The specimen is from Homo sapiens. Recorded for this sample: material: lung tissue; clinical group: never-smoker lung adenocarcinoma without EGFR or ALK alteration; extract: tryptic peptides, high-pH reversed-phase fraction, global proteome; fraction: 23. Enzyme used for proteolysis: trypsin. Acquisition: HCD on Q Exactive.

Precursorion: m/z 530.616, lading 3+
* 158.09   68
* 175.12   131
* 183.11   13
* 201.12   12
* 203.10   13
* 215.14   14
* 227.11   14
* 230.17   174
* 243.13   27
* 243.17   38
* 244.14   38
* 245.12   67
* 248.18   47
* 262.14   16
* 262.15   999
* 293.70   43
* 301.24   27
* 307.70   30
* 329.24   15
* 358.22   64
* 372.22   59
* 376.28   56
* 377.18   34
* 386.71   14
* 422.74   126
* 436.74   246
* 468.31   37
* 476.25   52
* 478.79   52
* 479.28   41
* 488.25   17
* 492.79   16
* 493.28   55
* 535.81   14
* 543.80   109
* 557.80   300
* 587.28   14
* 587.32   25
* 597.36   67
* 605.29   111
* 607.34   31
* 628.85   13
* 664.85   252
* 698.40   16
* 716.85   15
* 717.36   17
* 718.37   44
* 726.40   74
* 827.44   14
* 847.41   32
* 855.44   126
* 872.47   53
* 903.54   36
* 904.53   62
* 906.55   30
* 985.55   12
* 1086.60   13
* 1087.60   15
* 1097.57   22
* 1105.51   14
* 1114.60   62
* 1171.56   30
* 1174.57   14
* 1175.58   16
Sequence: (+229.16)-VREEEIEVDSR
Reliability: firm, 99%
PTMs: a TMT 6/10/11-plex tag on the N-terminus
Calculated mass: 1588.8260 Da
Share of listed intensity explained: 78%
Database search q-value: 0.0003
Species: Homo sapiens
Neutral mass: 1588.826 Da
Order taken from the database: none
Interpreted peaks: 262.15 -> y2 | 557.80 -> b7++ | 664.85 -> b9++ | 436.74 -> b5++ | 230.17 -> cleaved tag | 175.12 -> y1 | 855.44 -> b5-NH3 | 605.29 -> y5 | 726.40 -> b4-NH3 | 158.09 -> y1-NH3 | 245.12 -> y2-NH3 | 597.36 -> b3-NH3 | 1114.60 -> b7 | 372.22 -> b4++ | 493.28 -> b6++ | 872.47 -> b5 | 476.25 -> y4 | 718.37 -> y6 | 243.17 -> b2++ | 244.14 -> y2-H2O | 468.31 -> b2-NH3 | 377.18 -> y3 | 847.41 -> y7 | 607.34 -> b8++ | 307.70 -> b3++ | 243.13 -> int EI | 301.24 -> a1 | 1097.57 -> b7-NH3 | 329.24 -> b1 | 1087.60 -> a7 13C | 587.28 -> y5-H2O | 215.14 -> int EI-CO | 1105.51 -> y9 | 1086.60 -> a7 | 985.55 -> b6